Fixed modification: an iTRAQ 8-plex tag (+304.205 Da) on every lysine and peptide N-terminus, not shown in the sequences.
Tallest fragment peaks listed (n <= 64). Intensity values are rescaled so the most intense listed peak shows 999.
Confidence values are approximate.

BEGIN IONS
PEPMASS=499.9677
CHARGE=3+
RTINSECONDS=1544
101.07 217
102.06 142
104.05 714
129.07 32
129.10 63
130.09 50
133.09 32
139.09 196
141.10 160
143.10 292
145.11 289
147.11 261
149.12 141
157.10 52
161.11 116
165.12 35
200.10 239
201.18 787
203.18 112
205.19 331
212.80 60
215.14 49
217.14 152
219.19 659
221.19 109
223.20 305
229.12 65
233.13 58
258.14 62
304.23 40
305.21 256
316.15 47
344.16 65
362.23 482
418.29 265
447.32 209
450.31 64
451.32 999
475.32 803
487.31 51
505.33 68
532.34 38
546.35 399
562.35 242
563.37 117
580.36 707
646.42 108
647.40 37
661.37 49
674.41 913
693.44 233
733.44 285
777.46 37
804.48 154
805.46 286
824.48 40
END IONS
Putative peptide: GIAQMLEK
Assignment confidence: high, 99%
Modifications: only the fixed ones
Molecular formula: C52[13C]14H116N16[15N]2O18S
Precursor error: -2.2 ppm
Explained intensity: 55%
Order not fixed by the main ion series: none
Explained peaks: Imm-Q at 101.07; Imm-E at 102.06; Imm-M at 104.05; AQ internal at 200.10; cleaved tag at 305.21; b1 at 362.23; a2 at 447.32; y1 at 451.32; b2 at 475.32; b3 at 546.35; y2-H2O at 562.35; y2 at 580.36; a4 at 646.42; b4 at 674.41; y3 at 693.44; a5 at 777.46; b5 at 805.46; y4 at 824.48

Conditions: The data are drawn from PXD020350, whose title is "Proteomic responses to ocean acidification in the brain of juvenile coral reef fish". Sampled organism(s): Acanthochromis polyacanthus. The study examines how elevated CO2 (short-term, long-term developmental and inter-generational exposure) affects the brain proteome of 5-week-old juvenile spiny damselfish whose parents were either behaviourally sensitive or tolerant to elevated CO2. Pools of three brains per treatment and parental phenotype were labelled with iTRAQ 8-plex, giving two experiments (two family lines) each mixing four CO2 treatments for two parental phenotypes. Sample details: material: whole brain; time: juvenile, 5 weeks old; extract: protein, tryptic peptides, SCX fractionated; mixed channels: control and elevated CO2 (short-term, long-term, inter-generational) for sensitive and tolerant parental phenotypes. The digestion used trypsin. Recorded on Q Exactive HF.